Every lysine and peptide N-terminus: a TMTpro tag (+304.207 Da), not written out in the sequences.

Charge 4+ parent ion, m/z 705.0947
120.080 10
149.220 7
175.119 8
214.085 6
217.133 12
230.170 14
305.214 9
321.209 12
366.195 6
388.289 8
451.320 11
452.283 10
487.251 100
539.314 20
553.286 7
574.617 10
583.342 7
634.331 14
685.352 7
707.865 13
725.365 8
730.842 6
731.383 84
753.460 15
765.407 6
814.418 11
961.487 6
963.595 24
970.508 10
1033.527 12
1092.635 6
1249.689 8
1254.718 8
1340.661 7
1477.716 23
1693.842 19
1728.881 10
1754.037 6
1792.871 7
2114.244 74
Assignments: 120.080: immonium F | 175.119: y1 | 305.214: whole tag | 366.195: y7 2+ | 452.283: b1 | 539.314: b2 | 574.617: b12 3+ | 634.331: y6 | 730.842: b10-NH3 2+ | 731.383: y7 | 765.407: b4 | 814.418: y8-CH4SO | 961.487: y9-CH4SO | 1340.661: b9 | 1477.716: b10 | 1728.881: b13-CH4SO | 1792.871: b13
Proposed peptide: FSPENM(+15.99)TGRHPFAFM(+15.99)PFSAGPR 90%
PTMs: oxidation on M6 and oxidation on M15 | Chemical formula: C121[13C]7H186N32[15N]2O34S2 | Calculated monoisotopic mass: 2816.3488 Da | Intensity explained: 39% | Backbone bonds with an ion: 10 of 21 | Taxon: Mus musculus | Neutral mass: 2816.350 Da | Stretches of unproven order: P3-E4, N5-R9, P11-F12, F14-M15, F17-P21

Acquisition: Organism of origin: Mus musculus. Experimental condition: strain: C57BL/6J; genotype: wild type; mixed in run: ages 6, 15, 24 and 30 months. The digesting enzyme was trypsin. What were the spectra measured on? Orbitrap Fusion Lumos.